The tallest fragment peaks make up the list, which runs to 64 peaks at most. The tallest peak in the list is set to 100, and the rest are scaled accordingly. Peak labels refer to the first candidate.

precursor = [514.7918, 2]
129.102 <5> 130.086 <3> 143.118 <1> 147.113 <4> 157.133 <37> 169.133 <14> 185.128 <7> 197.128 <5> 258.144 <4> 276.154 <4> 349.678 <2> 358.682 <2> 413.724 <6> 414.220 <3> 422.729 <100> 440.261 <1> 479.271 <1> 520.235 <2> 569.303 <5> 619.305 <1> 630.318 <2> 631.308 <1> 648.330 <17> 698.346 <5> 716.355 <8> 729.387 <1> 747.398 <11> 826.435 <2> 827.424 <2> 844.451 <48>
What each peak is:
y1 +K 147.113
y2 +E 276.154
y5 +SRE 648.330
y6 +V 747.398
y7 +P 844.451
y7^2+ 422.729
y8^2+ +I 479.271
b2 +AI 185.128
y1-18 129.102
y1-17 130.086
y2-18 258.144
y5-18 630.318
y5-17 631.308
y6-18 729.387
y7-18 826.435
y7-17 827.424
y7-18^2+ 413.724
y7-17^2+ 414.220
a2 157.133
internal PV-28 169.133
internal PV 197.128
internal PVSR 440.261
internal PVSRE 569.303
internal PVSREE 698.346
Top hit: AIPVSREEK
Match confidence: 99%
Not ruled out: none in contention
Mods: none
Elemental formula: C44H77N13O15
Theoretical neutral mass: 1027.5662 Da
Error: +2.8 ppm
Cleavages seen: 6 of 8
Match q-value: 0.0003
Protein match: Alpha-crystallin A chain (CRYAA, P02489)
Stretches of unproven order: S5-E7

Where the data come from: This sample is of Homo sapiens origin. Recorded for this sample: material: lens fiber cells; extract: urea-insoluble fraction; lens region: cortex. Digestion protease: trypsin. Instrument: Q Exactive; fragmentation: HCD.